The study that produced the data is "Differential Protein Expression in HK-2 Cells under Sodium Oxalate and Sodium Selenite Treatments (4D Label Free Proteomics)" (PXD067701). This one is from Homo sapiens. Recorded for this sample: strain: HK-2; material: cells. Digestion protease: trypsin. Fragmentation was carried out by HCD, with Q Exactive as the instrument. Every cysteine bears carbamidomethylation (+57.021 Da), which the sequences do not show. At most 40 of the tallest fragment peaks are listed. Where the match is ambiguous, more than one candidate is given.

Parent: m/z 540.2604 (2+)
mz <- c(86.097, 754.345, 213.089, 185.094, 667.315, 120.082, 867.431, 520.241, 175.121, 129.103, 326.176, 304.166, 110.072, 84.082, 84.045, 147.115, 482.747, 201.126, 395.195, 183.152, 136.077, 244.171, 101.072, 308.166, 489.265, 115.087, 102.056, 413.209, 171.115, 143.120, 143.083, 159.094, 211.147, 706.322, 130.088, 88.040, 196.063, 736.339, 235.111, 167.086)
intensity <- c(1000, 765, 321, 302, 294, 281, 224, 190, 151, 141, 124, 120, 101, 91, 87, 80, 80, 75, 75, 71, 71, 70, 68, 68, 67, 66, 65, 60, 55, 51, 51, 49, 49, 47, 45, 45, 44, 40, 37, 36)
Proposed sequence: DPLSFSEER
Match probability: 0.99
Other possibilities: none
Elemental formula: C46H70N12O18 | Monoisotopic mass: 1078.4931 Da | Error: +12.2 ppm | Intensity explained: 80% | Bonds covered: 7 of 8 | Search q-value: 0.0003 | Source protein: Catenin alpha-1 (CTNNA1, P35221) | Residues: 292-300 | Organism: Homo sapiens | Measured neutral mass: 1078.506 Da | Order not fixed by the main ion series: S6-E7
Ions assigned: 86.097 is imm L/I, 754.345 is y6, 213.089 is b2, 185.094 is a2, 667.315 is y5, 120.082 is imm F, 867.431 is y7, 520.241 is y4, 175.121 is y1, 326.176 is b3, 304.166 is y2, 84.045 is imm E-H2O, 482.747 is y8++, 201.126 is int LS, 395.195 is b4-H2O, 183.152 is int PL-CO, 308.166 is b3-H2O, 102.056 is imm E, 413.209 is b4, 211.147 is int PL, 88.040 is a1, 736.339 is y6-H2O, 235.111 is int SF